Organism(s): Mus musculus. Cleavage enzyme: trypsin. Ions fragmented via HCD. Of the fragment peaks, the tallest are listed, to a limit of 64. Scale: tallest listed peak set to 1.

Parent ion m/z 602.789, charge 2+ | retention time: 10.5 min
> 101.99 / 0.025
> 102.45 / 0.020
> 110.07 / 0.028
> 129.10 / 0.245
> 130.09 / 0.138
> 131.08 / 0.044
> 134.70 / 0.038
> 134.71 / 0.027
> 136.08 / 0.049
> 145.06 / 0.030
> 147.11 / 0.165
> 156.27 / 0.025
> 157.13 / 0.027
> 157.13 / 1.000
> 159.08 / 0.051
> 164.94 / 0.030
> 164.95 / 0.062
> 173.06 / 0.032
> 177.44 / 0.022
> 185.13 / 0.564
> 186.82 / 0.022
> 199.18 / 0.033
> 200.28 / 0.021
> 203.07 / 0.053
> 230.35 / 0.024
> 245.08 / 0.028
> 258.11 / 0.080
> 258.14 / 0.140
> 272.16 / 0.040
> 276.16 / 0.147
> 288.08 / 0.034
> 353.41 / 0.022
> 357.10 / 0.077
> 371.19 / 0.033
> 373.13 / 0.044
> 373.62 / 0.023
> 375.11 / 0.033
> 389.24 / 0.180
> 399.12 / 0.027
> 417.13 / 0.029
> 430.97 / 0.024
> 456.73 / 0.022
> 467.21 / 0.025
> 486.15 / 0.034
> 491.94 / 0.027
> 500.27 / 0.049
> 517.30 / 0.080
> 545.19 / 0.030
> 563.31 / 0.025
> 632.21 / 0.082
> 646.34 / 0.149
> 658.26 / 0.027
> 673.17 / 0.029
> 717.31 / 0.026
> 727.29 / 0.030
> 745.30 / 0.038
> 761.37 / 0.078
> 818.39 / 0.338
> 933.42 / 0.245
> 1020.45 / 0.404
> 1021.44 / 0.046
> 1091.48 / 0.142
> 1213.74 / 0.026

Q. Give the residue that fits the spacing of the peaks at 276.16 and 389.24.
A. The difference is 113.08, which corresponds to leucine or isoleucine (L/I), residue mass 113.08.

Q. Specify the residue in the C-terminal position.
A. The residue is lysine (K).

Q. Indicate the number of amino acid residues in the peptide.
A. The peptide has 11 residues.

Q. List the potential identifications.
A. IASN[Deamidated]GDEQLEK
Confidence: near certain, 99%
Other possibilities: none

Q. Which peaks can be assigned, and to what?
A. 129.10: y(1)-H2O+ | 130.09: y(1)-NH3+ | 131.08: internal-AS-CO | 145.06: internal-N[Deamidated]G-CO | 147.11: y(1)+ | 157.13: a(2)+ | 159.08: internal-AS | 173.06: internal-N[Deamidated]G | 185.13: b(2)+ | 203.07: internal-SN[Deamidated] | 245.08: internal-DE | 258.11: internal-EQ | 258.14: y(2)-H2O+ | 272.16: b(3)+ | 276.16: y(2)+ | 288.08: internal-N[Deamidated]GD | 371.19: internal-EQL | 373.13: internal-DEQ | 375.11: internal-SN[Deamidated]GD | 389.24: y(3)+ | 417.13: internal-N[Deamidated]GDE | 467.21: y(8)++ | 500.27: y(4)-NH3+ | 517.30: y(4)+ | 646.34: y(5)+ | 761.37: y(6)+ | 818.39: y(7)+ | 933.42: y(8)+ | 1020.45: y(9)+ | 1091.48: y(10)+

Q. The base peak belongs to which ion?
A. That peak, m/z 157.13, is a(2)+: the first 2 residues (IA), charge 1+, minus CO.